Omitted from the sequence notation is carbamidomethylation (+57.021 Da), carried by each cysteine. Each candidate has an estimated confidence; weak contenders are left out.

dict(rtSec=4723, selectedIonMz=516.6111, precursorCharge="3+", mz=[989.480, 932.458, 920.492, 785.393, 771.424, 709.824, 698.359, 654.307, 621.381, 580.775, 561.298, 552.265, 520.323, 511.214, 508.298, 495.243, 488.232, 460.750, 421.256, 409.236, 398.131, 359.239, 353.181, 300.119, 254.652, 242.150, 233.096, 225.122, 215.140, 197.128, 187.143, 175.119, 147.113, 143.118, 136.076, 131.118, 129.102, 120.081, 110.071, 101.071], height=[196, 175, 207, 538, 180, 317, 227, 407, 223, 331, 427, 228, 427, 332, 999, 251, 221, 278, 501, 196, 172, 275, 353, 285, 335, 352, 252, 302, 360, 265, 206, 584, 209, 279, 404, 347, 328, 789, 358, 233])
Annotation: y1+ +R (175.12), y3+ +FV (421.26), y4+ +V (520.32), b2-H2O+ (225.12), b3-H2O+ (353.18), a2+ (215.14), imm Q (101.07), imm F (120.08)
Candidate sequences:
* EIQAVTGNSQVFVR [60%]
Precursor neutral mass: 1546.811 Da
Likely also present: IQFGNGFSHSDALR, 3+, precursor 516.92. Ions: b2+ (242.15), y3+ (359.24), y5+ (561.30), y6+ (698.36), y7+ (785.39), y8+ (932.46), y9+ (989.48)

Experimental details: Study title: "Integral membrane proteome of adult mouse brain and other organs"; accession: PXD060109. The sample was prepared from Mus musculus. Experimental condition: genotype: wild type; material: lung; extract: integral membrane fraction (carbonate-extracted); time: adult. The digest was prepared with trypsin.